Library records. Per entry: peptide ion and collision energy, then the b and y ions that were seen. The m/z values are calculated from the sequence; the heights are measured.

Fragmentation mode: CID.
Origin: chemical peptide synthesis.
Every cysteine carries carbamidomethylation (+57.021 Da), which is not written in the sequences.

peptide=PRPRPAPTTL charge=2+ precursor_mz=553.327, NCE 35
• 852.4938  100 = y8
• 254.1611  48 = b2
• 507.3150  20 = b4
• 431.2500  19 = y4
• 487.7802  17 = b9 2+
• 599.3399  14 = y6
• 504.8011  14 = y9 2+
• 437.2563  9 = b8 2+
• 233.1496  9 = y2
• 338.2061  7 = b6 2+
• 378.2242  4 = y7 2+
• 675.4049  4 = b6
• 502.2871  2 = y5
• 755.4410  2 = y7
• 386.7325  2 = b7 2+
• 334.1973  1 = y3
• 351.2139  1 = b3
• 604.3678  1 = b5
• 426.7505  1 = y8 2+
• 302.6875  1 = b5 2+
• 772.4576  1 = b7
• 974.5530  1 = b9
• 873.5054  1 = b8
• 1008.5949  1 = y9

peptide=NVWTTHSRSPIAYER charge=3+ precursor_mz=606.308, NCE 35
• 802.4024  100 = y13 2+
• 535.2623  30 = b9 2+
• 709.3628  25 = y12 2+
• 658.8389  8 = y11 2+
• 539.7856  3 = y9 2+
• 400.1979  2 = b3
• 821.9023  2 = b14 2+
• 748.3988  2 = y6
• 214.1186  2 = b2
• 491.7463  2 = b8 2+
• 835.4308  2 = y7
• 496.2696  1 = y8 2+
• 583.7887  1 = b10 2+
• 538.2620  1 = y4
• 467.2249  1 = y3
• 640.3307  1 = b11 2+
• 501.2456  1 = b4
• 675.8493  1 = b12 2+
• 851.9366  1 = y14 2+
• 739.3522  1 = b6
• 651.3461  1 = y5
• 374.7030  1 = y6 2+
• 757.3810  1 = b13 2+
• 826.3842  1 = b7
• 1069.5173  1 = b9
• 608.3151  1 = y10 2+
• 175.1190  1 = y1
• 982.4854  1 = b8
• 418.2191  1 = y7 2+
• 304.1616  1 = y2
• 234.1161  1 = y3 2+
• 326.1767  1 = y5 2+
• 370.1797  1 = b6 2+
• 1350.6913  1 = b12
• 1078.5640  1 = y9
• 602.2933  1 = b5
• 991.5320  1 = y8

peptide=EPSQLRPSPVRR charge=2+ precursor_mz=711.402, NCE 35
• 646.8809  100 = y11 2+
• 1247.6855  23 = b11
• 624.3464  22 = b11 2+
• 598.3546  4 = y10 2+
• 555.2773  2 = b5
• 1091.5844  1 = b10
• 546.2958  1 = b10 2+
• 490.8092  1 = y8 2+
• 554.8385  1 = y9 2+
• 1108.6698  1 = y9
• 527.3412  1 = y4
• 980.6112  1 = y8
• 331.2201  1 = y2
• 895.4632  1 = b8
• 808.4312  1 = b7
• 314.1347  1 = b3
• 614.3733  1 = y5
• 1292.7546  1 = y11
• 867.5272  1 = y7
• 1195.7018  1 = y10
• 442.1932  1 = b4
• 434.2672  1 = y7 2+
• 430.2885  1 = y3
• 992.5160  1 = b9
• 711.3784  1 = b6
• 711.4260  1 = y6
• 227.1026  1 = b2
• 448.2352  1 = b8 2+

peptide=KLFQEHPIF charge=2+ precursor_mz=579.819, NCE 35
• 497.2794  100 = b8 2+
• 783.4148  68 = b6
• 376.2231  29 = y3
• 917.4516  15 = y7
• 1030.5356  13 = y8
• 440.7374  12 = b7 2+
• 392.2110  6 = b6 2+
• 646.3559  4 = b5
• 513.2820  4 = y4
• 770.3832  4 = y6
• 642.3246  2 = y5
• 242.1863  2 = b2
• 880.4676  2 = b7
• 279.1703  2 = y2
• 389.2547  2 = b3
• 993.5516  1 = b8
• 257.1446  1 = y4 2+
• 517.3133  1 = b4
• 515.7715  1 = y8 2+
• 259.1603  1 = b4 2+
• 166.0863  1 = y1
• 459.2294  1 = y7 2+
• 323.6816  1 = b5 2+

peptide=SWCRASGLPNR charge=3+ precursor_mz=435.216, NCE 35
• 515.7642  100 = y9 2+
• 386.2146  74 = y3
• 274.1186  26 = b2
• 459.7162  25 = b8 2+
• 556.3202  16 = y5
• 331.1474  15 = b5 2+
• 661.2875  14 = b5
• 643.3522  10 = y6
• 374.6634  8 = b6 2+
• 193.6110  8 = y3 2+
• 565.2640  7 = b10 2+
• 403.1741  7 = b7 2+
• 608.8038  6 = y10 2+
• 805.3410  4 = b7
• 499.2987  3 = y4
• 322.1797  3 = y6 2+
• 918.4250  3 = b8
• 295.6288  2 = b4 2+
• 714.3893  2 = y7
• 289.1619  2 = y2
• 175.1190  2 = y1
• 748.3195  1 = b6
• 590.2504  1 = b4
• 250.1530  1 = y4 2+
• 278.6637  1 = y5 2+
• 357.6983  1 = y7 2+
• 145.0846  1 = y2 2+
• 435.7488  1 = y8 2+

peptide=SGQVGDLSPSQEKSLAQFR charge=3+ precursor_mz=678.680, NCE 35
• 831.9259  100 = y15 2+
• 881.4601  44 = y16 2+
• 689.3597  27 = y12 2+
• 745.9017  18 = y13 2+
• 645.8437  18 = y11 2+
• 372.1878  8 = b4
• 273.1194  7 = b3
• 657.3203  7 = b7
• 744.3522  3 = b8
• 544.2361  3 = b6
• 521.2831  2 = y4
• 597.3173  2 = y10 2+
• 429.2092  2 = b5
• 721.3992  2 = y6
• 757.3783  1 = b15 2+
• 634.3671  1 = y5
• 425.2507  1 = y7 2+
• 792.8969  1 = b16 2+
• 849.4941  1 = y7
• 1185.5382  1 = b12
• 489.7720  1 = y8 2+
• 856.9261  1 = b17 2+
• 450.2459  1 = y3
• 978.5367  1 = y8
• 1056.4956  1 = b11
• 322.1874  1 = y2
• 974.0002  1 = y18 2+
• 928.4371  1 = b10
• 841.4050  1 = b9
• 1193.6273  1 = y10
• 1290.6801  1 = y11
• 930.4603  1 = b18 2+
• 361.2032  1 = y6 2+
• 1106.5953  1 = y9
• 1377.7122  1 = y12
• 261.1452  1 = y4 2+
• 1584.7864  1 = b16

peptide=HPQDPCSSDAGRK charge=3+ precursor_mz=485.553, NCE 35
• 659.2962  100 = y12 2+
• 478.2045  75 = b4
• 431.2725  25 = y4
• 216.1399  22 = y4 2+
• 633.3315  21 = y6
• 546.2994  21 = y5
• 610.7698  19 = y11 2+
• 235.1190  18 = b2
• 720.3635  17 = y7
• 654.7729  14 = b12 2+
• 360.2354  14 = y3
• 303.2139  14 = y2
• 317.1694  12 = y6 2+
• 455.1796  12 = b8 2+
• 735.2879  8 = b6
• 368.1476  6 = b6 2+
• 575.2573  5 = b5
• 880.3942  5 = y8
• 147.1128  4 = y1
• 440.7007  4 = y8 2+
• 489.2271  4 = y9 2+
• 822.3199  4 = b7
• 288.1323  2 = b5 2+
• 576.7224  2 = b11 2+
• 977.4469  1 = y9
• 548.2116  1 = b10 2+

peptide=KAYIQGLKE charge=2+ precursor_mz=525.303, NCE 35
• 774.4509  100 = b7
• 921.5040  66 = y8
• 850.4669  43 = y7
• 902.5458  25 = b8
• 461.2556  20 = y8 2+
• 446.2609  20 = y4
• 276.1554  19 = y2
• 476.2867  18 = b4
• 687.4036  16 = y6
• 574.3195  11 = y5
• 604.3453  10 = b5
• 661.3668  6 = b6
• 363.2027  5 = b3
• 451.7766  4 = b8 2+
• 200.1394  3 = b2
• 389.2395  2 = y3
• 331.1870  1 = b6 2+
• 425.7371  1 = y7 2+
• 148.0604  1 = y1

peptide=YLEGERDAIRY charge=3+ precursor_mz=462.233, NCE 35
• 554.7727  100 = y9 2+
• 490.2514  18 = y8 2+
• 451.2664  13 = y3
• 277.1547  13 = b2
• 611.3148  12 = y10 2+
• 637.3304  8 = y5
• 374.6848  7 = b6 2+
• 182.0812  6 = y1
• 338.1823  4 = y2
• 406.1973  2 = b3
• 397.2194  2 = y6 2+
• 602.3094  2 = b10 2+
• 592.2613  1 = b5
• 522.3035  1 = y4
• 432.1983  1 = b7 2+
• 748.3624  1 = b6
• 524.2589  1 = b9 2+
• 319.1689  1 = y5 2+
• 226.1368  1 = y3 2+
• 793.4315  1 = y6